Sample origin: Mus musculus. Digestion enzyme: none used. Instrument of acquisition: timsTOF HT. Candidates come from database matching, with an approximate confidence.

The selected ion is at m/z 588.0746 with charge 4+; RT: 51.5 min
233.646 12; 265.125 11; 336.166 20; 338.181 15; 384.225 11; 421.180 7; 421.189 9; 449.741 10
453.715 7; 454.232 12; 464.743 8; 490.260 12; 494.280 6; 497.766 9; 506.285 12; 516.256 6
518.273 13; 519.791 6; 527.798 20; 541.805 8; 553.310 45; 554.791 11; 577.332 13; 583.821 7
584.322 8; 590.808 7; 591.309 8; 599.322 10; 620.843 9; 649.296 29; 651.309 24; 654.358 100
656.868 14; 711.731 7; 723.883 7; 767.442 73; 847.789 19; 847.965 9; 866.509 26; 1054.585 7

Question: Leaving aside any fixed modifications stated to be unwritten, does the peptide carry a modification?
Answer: No, there is none to report.

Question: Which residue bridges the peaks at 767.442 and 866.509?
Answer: It works out to 99.067, which fits valine (V) (residue mass 99.068).

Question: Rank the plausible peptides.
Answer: VHASLDKFLANVSTVLTSKYR (0.90)

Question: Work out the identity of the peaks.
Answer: 338.181 y2, 553.310 y4, 654.358 y5, 767.442 y6, 384.225 y6²⁺, 866.509 y7, 1054.585 y9, 527.798 y9²⁺, 577.332 y10²⁺, 449.741 b8²⁺, 506.285 b9²⁺, 541.805 b10²⁺, 583.821 parent-NH3⁴⁺